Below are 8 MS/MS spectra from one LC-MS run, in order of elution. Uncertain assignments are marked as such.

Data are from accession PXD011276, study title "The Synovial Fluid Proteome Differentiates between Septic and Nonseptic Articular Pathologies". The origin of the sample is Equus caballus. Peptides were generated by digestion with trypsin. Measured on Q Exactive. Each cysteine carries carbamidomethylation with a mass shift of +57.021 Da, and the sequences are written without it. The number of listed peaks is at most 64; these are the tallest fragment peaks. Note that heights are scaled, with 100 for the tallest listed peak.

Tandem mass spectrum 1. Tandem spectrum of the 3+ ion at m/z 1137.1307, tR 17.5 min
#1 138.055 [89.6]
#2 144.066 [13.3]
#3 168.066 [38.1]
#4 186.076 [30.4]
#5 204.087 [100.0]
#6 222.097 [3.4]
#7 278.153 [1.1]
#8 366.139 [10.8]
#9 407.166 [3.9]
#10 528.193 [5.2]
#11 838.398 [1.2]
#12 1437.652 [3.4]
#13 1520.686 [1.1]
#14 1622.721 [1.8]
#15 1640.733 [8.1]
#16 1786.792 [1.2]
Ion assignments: nothing assigned
First choice: not identified

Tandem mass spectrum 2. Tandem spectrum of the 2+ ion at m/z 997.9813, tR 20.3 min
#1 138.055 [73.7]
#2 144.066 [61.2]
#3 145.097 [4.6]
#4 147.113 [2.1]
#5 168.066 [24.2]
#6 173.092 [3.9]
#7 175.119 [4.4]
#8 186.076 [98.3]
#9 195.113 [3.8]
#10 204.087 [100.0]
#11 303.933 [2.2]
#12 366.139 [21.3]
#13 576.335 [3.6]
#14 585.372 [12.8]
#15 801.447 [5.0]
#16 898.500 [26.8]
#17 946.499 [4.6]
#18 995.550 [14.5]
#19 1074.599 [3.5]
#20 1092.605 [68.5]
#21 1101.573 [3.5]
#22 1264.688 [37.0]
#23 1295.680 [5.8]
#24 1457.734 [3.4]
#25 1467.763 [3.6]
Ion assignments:
y1: 147.113
y5: 576.335
y8: 801.447
y9: 898.500
y10: 995.550
y11: 1092.605
b2: 173.092
y11-H2O: 1074.599
a2: 145.097
HexNAc fragment oxonium: 138.055
HexNAc fragment oxonium: 144.066
HexNAc-2H2O oxonium: 168.066
HexNAc-H2O oxonium: 186.076
HexNAc oxonium: 204.087
HexHexNAc oxonium: 366.139
Y0: 1264.688
Y1: 1467.763
int PP: 195.113
First choice: TAPPPPGASQTIK and O-linked sugar of composition HexNAc2Hex2 (+730.264 Da), position not fixed by the fragments
Posterior probability: 0.90
Also possible: -

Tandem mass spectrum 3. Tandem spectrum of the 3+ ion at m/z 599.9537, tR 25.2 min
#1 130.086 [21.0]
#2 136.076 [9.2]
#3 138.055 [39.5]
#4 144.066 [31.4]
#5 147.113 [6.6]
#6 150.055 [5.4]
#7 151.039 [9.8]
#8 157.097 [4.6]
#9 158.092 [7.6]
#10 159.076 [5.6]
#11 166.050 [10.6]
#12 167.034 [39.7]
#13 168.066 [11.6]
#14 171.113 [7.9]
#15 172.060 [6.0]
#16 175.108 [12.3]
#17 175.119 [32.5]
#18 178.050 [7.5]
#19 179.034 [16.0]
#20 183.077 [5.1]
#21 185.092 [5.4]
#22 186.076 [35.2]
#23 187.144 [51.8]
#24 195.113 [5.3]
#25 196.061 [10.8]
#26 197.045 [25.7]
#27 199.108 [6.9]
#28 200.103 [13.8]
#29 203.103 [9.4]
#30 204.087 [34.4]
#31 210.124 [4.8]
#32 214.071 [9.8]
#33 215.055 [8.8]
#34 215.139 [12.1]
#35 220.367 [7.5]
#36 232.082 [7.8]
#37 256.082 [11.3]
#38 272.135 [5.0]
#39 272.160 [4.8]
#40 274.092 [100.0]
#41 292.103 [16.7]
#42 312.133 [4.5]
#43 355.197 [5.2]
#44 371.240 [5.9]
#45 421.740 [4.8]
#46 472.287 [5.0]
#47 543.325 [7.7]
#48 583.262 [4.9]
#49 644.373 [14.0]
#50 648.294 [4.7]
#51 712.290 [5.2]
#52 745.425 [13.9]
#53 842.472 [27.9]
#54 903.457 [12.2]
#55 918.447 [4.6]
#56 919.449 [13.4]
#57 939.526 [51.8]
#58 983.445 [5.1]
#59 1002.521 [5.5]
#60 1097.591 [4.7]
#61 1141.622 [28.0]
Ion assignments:
y1: 175.119
y3: 371.240
y4: 472.287
y5: 543.325
y6: 644.373
y7: 745.425
y8: 842.472
y8²⁺: 421.740
y9: 939.526
b2: 203.103
y1-NH3: 158.092
b2-H2O: 185.092
a2: 175.108
a3: 272.160
HexNAc fragment oxonium: 138.055
HexNAc fragment oxonium: 144.066
HexNAc-2H2O oxonium: 168.066
HexNAc-H2O oxonium: 186.076
HexNAc oxonium: 204.087
NeuAc-H2O oxonium: 274.092
NeuAc oxonium: 292.103
Y0: 1141.622
int TP-CO: 171.113
int PP: 195.113
int TP: 199.108
First choice: TTPPTTATPVR with O-linked sugar of composition HexNAc1Hex1NeuAc1 (+656.228 Da) (unlocalised)
Posterior probability: 0.90
Also possible: -

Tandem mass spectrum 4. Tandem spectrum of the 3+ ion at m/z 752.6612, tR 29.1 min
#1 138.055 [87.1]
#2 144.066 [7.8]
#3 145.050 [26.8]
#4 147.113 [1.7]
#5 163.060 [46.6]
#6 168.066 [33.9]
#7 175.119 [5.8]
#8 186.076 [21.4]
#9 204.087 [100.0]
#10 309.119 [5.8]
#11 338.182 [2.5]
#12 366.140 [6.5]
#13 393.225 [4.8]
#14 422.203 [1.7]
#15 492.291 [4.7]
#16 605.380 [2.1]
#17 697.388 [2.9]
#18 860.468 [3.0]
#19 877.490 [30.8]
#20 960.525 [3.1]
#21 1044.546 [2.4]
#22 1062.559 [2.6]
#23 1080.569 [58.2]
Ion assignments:
y1: 175.119
y3: 393.225
y4: 492.291
y5: 605.380
HexNAc fragment oxonium: 138.055
HexNAc fragment oxonium: 144.066
HexNAc-2H2O oxonium: 168.066
HexNAc-H2O oxonium: 186.076
HexNAc oxonium: 204.087
HexHexNAc oxonium: 366.140
Y0: 877.490
Y1: 1080.569
First choice: N[Glycan:HexNAc2Hex6]GTLVAFR
Posterior probability: 0.90
Also possible: -

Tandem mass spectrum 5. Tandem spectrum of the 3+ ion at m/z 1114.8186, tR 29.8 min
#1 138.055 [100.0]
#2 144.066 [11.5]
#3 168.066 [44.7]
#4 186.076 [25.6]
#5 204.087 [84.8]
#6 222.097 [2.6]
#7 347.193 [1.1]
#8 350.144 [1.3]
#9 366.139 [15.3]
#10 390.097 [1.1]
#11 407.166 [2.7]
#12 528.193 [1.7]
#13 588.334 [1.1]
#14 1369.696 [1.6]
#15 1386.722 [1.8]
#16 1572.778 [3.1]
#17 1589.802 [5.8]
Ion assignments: nothing assigned
First choice: no confident match

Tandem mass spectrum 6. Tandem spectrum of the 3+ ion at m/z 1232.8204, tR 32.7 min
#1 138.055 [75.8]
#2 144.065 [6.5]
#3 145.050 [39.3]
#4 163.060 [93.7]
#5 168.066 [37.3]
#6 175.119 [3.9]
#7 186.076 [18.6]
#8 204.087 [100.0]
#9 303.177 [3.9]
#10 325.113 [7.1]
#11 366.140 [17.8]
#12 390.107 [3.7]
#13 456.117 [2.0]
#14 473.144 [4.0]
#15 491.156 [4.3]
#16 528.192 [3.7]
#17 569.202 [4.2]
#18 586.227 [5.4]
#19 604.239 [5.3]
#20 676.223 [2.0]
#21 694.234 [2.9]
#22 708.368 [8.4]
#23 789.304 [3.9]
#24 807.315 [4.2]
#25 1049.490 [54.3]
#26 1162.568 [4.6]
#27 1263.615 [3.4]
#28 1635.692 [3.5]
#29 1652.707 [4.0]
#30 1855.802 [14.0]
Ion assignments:
y1: 175.119
y2: 303.177
y5: 708.368
y8: 1049.490
y9: 1162.568
y10: 1263.615
b3: 390.107
b4: 491.156
b5: 604.239
b4-H2O: 473.144
b5-H2O: 586.227
HexNAc fragment oxonium: 138.055
HexNAc fragment oxonium: 144.065
HexNAc-2H2O oxonium: 168.066
HexNAc-H2O oxonium: 186.076
HexNAc oxonium: 204.087
HexHexNAc oxonium: 366.140
Hex2HexNAc oxonium: 528.192
Y0: 1652.707
Y1: 1855.802
First choice: CNDTIPEDYEIQR plus an N-glycan near 2044 Da; its composition is open
Posterior probability: 0.90
Also possible: -

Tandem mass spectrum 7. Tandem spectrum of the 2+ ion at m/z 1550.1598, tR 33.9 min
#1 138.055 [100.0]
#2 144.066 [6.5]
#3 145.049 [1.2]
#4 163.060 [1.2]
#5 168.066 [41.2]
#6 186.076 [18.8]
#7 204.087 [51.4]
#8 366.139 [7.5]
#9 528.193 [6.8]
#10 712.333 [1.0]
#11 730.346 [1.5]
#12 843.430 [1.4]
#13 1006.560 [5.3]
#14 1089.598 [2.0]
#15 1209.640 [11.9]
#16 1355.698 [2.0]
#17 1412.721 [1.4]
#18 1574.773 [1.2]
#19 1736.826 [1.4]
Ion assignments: nothing assigned
First choice: no peptide assigned

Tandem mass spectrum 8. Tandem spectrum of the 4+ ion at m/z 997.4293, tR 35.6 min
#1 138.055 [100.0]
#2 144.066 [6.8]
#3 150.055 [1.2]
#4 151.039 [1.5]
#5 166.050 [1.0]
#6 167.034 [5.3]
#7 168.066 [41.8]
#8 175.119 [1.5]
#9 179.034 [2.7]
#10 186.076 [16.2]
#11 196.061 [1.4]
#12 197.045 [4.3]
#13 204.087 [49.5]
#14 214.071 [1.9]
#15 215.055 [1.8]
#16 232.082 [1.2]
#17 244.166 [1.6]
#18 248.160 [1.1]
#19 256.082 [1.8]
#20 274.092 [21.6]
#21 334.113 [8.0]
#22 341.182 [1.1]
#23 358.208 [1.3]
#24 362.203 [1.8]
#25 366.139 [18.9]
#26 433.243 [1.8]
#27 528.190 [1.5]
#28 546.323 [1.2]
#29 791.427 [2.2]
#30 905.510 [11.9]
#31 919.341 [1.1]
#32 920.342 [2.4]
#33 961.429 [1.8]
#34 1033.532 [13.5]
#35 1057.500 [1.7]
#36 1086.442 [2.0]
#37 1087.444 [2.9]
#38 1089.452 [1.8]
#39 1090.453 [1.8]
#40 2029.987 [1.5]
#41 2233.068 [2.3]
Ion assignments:
y2: 248.160
y3: 362.203
y4: 433.243
y5: 546.323
y8: 791.427
HexNAc fragment oxonium: 138.055
HexNAc fragment oxonium: 144.066
HexNAc-2H2O oxonium: 168.066
HexNAc-H2O oxonium: 186.076
HexNAc oxonium: 204.087
HexHexNAc oxonium: 366.139
Hex2HexNAc oxonium: 528.190
Y0: 2029.987
Y1: 2233.068
First choice: VKDFNCTTSSVSSALANTK carrying about 1956 Da of N-glycan of unsettled composition, taking the precursor as the M+1 isotope peak
Posterior probability: 0.90
Also possible: -